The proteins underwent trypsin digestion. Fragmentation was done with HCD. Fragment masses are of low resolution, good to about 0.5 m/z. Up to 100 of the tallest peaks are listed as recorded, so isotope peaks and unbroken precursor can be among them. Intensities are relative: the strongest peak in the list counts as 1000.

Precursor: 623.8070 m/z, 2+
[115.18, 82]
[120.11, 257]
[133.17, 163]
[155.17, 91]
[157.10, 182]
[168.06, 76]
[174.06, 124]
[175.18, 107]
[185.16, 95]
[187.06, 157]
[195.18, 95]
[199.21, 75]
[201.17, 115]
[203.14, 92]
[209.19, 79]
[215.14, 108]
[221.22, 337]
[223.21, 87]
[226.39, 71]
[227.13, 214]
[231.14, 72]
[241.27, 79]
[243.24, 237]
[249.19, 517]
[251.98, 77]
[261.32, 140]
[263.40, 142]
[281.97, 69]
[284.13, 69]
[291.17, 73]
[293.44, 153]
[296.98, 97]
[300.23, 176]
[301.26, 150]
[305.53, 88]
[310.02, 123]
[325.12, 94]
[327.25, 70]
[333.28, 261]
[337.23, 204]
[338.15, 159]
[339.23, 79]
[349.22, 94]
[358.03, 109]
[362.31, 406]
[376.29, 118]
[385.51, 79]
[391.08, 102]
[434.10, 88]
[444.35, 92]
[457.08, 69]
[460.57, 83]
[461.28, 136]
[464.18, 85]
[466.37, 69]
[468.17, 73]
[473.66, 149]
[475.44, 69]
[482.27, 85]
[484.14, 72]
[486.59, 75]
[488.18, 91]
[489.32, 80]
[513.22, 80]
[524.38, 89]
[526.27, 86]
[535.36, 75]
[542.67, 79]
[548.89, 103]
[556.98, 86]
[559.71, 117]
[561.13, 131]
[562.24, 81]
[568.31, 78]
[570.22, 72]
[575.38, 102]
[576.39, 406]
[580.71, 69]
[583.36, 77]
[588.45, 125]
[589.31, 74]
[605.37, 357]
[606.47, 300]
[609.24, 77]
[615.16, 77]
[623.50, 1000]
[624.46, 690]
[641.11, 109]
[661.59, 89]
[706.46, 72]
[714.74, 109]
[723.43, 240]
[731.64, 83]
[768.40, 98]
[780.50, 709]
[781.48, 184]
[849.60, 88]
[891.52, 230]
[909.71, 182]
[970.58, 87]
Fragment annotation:
m/z 175.18: y1
m/z 333.28: y3
m/z 461.28: y4
m/z 576.39: y5
m/z 723.43: y6
m/z 362.31: y6(2+)
m/z 780.50: y7
m/z 524.38: b5
m/z 444.35: y4-NH3
m/z 768.40: b7-H2O
m/z 615.16: prec-H2O(2+)
m/z 120.11: immonium F
m/z 781.48: y7 iso1
ID: [Gln->pyro-Glu]-QLLEGFDQSAR (confidence 99%)
Mods: cyclisation to pyroglutamate on the N-terminus; Molecular formula: C54H83N15O19; Monoisotopic mass: 1245.5990 Da; Precursor error: +0.4 ppm; Cleavages seen: 6 of 10; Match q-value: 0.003; Taxon: Deinococcus radiodurans; Order taken from the database: Q1-E4, S9-A10